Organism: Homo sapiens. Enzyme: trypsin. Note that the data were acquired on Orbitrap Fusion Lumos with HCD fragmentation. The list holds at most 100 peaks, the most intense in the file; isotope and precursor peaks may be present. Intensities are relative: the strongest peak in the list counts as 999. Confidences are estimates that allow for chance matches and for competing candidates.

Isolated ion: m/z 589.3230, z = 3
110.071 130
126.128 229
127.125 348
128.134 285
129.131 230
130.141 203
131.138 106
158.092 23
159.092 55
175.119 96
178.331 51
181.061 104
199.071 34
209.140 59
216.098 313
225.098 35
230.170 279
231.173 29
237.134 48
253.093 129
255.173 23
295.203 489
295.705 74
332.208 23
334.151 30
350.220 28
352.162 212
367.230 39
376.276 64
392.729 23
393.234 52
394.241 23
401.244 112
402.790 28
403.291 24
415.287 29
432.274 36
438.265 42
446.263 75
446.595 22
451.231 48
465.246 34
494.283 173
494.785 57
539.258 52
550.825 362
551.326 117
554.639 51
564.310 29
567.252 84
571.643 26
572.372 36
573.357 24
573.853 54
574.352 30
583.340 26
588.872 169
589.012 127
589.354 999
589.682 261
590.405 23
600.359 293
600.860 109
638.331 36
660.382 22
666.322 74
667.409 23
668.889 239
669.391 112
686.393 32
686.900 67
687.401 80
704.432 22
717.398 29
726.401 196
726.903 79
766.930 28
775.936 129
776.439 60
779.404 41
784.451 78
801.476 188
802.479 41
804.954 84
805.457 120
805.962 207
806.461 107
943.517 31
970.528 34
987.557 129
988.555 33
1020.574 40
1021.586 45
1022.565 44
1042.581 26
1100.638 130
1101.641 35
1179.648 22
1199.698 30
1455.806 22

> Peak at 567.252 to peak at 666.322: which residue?
Gap of 99.070 observed, consistent with residue mass 99.068 for valine (V).

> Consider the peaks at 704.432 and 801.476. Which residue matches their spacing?
Gap of 97.044 observed, consistent with residue mass 97.053 for proline (P).

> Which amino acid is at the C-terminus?
Arginine (R).

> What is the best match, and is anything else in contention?
SQVDHVIWPDGK[TMT6plex]R, probability 99%

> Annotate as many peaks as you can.
y1 (175.119), y3²⁺ (295.203), y4 (704.432), y5 (801.476), y5²⁺ (401.244), y6 (987.557), y6²⁺ (494.283), y7 (1100.638), y7²⁺ (550.825), y8²⁺ (600.359), y9²⁺ (668.889), y10²⁺ (726.401), y11²⁺ (775.936), b2 (216.098), b5 (567.252), b6 (666.322), b7 (779.404), y1-NH3 (158.092), y3-NH3 (572.372), y4-NH3 (687.401), y5-NH3 (784.451), y5-NH3²⁺ (392.729), y6-NH3 (970.528), y10-H2O²⁺ (717.398), y11-H2O²⁺ (766.930), b2-NH3 (199.071), a5 (539.258), internal HV-CO (209.140), internal DH-CO (225.098), internal HV (237.134), internal DH (253.093), internal HVI (350.220), internal VDH (352.162), internal GK[TMT6plex] (415.287), internal VDHV (451.231), internal DHVI (465.246), imm. H (110.071), imm. W (159.092), whole tag (230.170), reporter (126.128), reporter (127.125), reporter (128.134), reporter (129.131), reporter (130.141), reporter (131.138), whole tag M+1 (231.173), y3²⁺ M+1 (295.705), y6²⁺ M+1 (494.785), y7²⁺ M+1 (551.326), y8²⁺ M+1 (600.860), y9²⁺ M+1 (669.391), y10²⁺ M+1 (726.903), y11²⁺ M+1 (776.439), y5 M+1 (802.479), y6 M+1 (988.555), y7 M+1 (1101.641)

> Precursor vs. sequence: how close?
The calculated value is m/z 589.3231, and the resulting error is -0.1 ppm.

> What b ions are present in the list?
b2, b5, b6 and b7.

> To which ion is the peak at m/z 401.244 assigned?
The annotation at m/z 401.244 is y5²⁺, which stands for the last 5 residues (PDGKR), charge 2+.